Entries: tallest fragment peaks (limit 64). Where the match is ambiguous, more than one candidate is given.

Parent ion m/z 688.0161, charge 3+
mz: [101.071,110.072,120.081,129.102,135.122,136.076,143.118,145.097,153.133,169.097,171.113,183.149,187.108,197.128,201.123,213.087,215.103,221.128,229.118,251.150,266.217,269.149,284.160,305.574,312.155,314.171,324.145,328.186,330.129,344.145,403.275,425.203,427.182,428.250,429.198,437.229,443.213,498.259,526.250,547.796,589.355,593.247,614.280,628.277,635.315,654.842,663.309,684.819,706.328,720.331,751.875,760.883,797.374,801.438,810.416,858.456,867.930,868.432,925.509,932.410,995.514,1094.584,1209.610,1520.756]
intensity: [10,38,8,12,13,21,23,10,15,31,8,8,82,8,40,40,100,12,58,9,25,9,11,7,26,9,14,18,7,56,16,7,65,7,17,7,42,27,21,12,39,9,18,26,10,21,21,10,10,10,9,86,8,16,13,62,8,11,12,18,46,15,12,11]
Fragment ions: 110.072 imm(H) | 135.122 y(1)-H2O | 153.133 y(1) | 187.108 a(2) | 197.128 VP internal | 201.123 DI-CO internal | 213.087 PD internal | 215.103 b(2) | 229.118 DI internal | 251.150 HL internal | 266.217 y(2) | 312.155 DVP internal | 314.171 VDV internal | 324.145 WH internal | 328.186 b(3) | 330.129 DVD internal | 344.145 DID internal | 403.275 y(3) | 425.203 b(4)-H2O | 427.182 DVPD internal | 429.198 DVDV internal | 437.229 WHL internal | 443.213 b(4) | 498.259 y(8)^2 | 526.250 PDVDV internal | 547.796 y(9)^2 | 589.355 y(4) | 654.842 y(11)^2 | 663.309 PDVDVH internal | 751.875 y(13)-H2O^2 | 760.883 y(13)^2 | 801.438 y(6) | 810.416 y(14)^2 | 858.456 y(7) | 867.930 y(15)^2 | 868.432 y(15)^2 iso1 | 995.514 y(8) | 1094.584 y(9) | 1209.610 y(10) | 1520.756 y(13)
Candidates, best first:
1) VDIDVPDVDVHGPDWHLK[Label:13C(6)] | firm
Mods: a heavy SILAC label on K18
Formula: C87[13C]6H138N24O29
Matched intensity: 79%
Bond coverage: 14 of 17
Observed mass: 2061.026 Da

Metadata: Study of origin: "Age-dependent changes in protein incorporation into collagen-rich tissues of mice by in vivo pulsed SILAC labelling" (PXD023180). Sample origin: Mus musculus. Recorded for this sample: treatment: pulsed SILAC heavy lysine diet. Digested with trypsin. The technique used to fragment the peptides was HCD.